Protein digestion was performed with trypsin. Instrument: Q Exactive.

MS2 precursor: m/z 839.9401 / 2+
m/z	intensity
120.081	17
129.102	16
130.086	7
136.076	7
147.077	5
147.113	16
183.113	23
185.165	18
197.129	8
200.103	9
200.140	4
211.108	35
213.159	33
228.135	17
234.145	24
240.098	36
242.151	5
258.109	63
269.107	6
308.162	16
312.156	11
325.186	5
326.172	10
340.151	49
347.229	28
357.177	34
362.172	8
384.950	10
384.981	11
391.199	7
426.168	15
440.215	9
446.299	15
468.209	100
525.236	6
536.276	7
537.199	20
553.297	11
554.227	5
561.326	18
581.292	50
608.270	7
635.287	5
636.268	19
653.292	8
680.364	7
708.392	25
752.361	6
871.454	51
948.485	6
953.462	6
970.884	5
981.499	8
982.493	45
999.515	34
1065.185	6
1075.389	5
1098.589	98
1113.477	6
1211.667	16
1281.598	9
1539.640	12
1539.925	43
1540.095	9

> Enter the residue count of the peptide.
Length: 14 residues.

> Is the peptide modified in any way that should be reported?
Yes, the peptide carries cyclisation to pyroglutamate on the N-terminus.

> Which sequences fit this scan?
(pyro)-QVEQIVQYFDVLSK
Certainty: high, 99%

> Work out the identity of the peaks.
imm. F	120.081
y1-H2O	129.102
y1-NH3	130.086
imm. Y	136.076
y1	147.113
a2	183.113
int(IV-CO)	185.165
int(VQ-CO)	200.140
b2	211.108
int(IV)	213.159
int(VQ)	228.135
y2	234.145
int(EQ-H2O)	240.098
int(QI)	242.151
int(EQ)	258.109
a3	312.156
b3	340.151
y3	347.229
int(VEQ)	357.177
int(FDV)	362.172
int(VQY)	391.199
int(YFD)	426.168
a4	440.215
y4	446.299
b4	468.209
int(YFDV)	525.236
a5	553.297
int(QYFD)	554.227
y5	561.326
b5	581.292
b6	680.364
y6	708.392
y7	871.454
y8-H2O	981.499
y8-NH3	982.493
y8	999.515
y9	1098.589
y10	1211.667